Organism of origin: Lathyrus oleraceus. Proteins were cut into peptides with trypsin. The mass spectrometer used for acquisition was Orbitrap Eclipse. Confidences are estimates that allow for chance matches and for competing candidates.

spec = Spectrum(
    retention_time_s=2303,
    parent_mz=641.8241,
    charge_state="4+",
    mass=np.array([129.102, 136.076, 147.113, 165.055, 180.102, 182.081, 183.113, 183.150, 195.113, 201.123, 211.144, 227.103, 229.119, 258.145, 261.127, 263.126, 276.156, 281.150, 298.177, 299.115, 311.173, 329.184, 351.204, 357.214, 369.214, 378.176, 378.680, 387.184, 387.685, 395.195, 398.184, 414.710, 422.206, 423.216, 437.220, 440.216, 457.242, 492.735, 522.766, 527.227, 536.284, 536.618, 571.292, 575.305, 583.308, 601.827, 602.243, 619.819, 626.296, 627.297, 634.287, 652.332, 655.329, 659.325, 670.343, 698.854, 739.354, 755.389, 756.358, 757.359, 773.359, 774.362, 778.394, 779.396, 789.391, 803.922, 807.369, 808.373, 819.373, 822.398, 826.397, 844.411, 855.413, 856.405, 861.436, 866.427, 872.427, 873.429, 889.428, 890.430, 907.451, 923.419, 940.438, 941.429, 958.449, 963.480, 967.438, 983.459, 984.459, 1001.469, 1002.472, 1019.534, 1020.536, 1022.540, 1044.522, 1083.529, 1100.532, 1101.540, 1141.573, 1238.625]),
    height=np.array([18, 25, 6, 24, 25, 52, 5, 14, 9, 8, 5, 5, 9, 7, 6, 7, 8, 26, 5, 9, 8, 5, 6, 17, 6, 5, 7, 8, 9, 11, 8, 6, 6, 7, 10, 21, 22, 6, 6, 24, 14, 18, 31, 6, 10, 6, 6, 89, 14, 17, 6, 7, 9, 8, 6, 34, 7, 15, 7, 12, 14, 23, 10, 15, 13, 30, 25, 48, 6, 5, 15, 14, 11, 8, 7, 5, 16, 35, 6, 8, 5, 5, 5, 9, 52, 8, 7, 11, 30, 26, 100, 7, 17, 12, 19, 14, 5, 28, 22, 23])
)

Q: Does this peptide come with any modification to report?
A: Nope.

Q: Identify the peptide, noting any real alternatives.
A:
1) KVEPESSSNPLSAPPPKEDVAEEK (0.99)

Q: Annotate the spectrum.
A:
y11(2+) 619.819
b9 958.449
y13(2+) 698.854
y10(2+) 571.292
y15(2+) 803.922
y11 1238.625
y10 1141.573
y9 1044.522
y15(3+) iso1 536.618
y1-H2O 129.102
b3 357.214
y14(2+) 755.389
b8-H2O 826.397
y15(3+) 536.284
b8 844.411
b5 583.308
y12(2+) 655.329
b9-NH3 941.429
y3-H2O 387.184
y2 276.156
b6-H2O 652.332
y2-H2O 258.145
y9(2+) 522.766
y5 575.305
b6 670.343
y7 819.373
int. PESSSN 602.243
y1 147.113
int. PLSA 369.214
b2-NH3 211.144
b9-H2O 940.438
int. PLS 298.177

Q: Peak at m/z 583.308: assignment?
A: It is b5 at m/z 583.308: the first 5 residues (KVEPE), charge 1+.

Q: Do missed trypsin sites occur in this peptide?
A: Missed after K1 and K17; count 2.

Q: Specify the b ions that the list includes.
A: b3, b5, b6, b8 and b9.

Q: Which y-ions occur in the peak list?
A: y1, y2, y5, y7, y9, y10, y11, y12, y13, y14 and y15.